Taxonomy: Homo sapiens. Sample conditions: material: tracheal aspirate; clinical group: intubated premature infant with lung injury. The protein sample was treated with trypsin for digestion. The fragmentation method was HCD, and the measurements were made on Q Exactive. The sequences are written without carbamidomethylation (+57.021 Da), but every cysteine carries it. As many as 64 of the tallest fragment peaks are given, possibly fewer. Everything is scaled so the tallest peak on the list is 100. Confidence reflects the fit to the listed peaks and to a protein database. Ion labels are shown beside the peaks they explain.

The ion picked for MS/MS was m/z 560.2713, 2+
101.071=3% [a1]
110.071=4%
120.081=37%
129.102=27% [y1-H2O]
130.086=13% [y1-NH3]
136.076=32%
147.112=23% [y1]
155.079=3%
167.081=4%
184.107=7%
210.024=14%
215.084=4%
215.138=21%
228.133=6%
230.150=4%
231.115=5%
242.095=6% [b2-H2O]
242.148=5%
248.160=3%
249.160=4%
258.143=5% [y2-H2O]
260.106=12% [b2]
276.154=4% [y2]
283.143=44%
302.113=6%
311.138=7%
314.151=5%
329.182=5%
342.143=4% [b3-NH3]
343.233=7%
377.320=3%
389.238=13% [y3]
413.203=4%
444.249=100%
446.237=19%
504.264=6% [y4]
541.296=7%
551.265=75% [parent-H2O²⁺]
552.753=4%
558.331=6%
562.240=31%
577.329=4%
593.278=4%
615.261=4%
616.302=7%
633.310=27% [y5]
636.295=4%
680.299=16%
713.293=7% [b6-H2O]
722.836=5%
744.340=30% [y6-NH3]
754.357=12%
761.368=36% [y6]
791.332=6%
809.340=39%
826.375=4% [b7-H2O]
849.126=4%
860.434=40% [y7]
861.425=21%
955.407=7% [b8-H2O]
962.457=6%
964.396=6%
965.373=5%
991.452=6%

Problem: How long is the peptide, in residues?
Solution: 9 residues long.

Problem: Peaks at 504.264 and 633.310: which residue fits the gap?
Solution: Subtraction gives 129.046, which matches the residue mass of glutamate (E) (129.043).

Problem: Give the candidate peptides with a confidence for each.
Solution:
1. QMVQEDLEK (prob. 0.99)

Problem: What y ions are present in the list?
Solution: y1, y2, y3, y4, y5, y6 and y7.

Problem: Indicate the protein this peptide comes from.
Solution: Moesin (MSN, P26038), residues 450 to 458.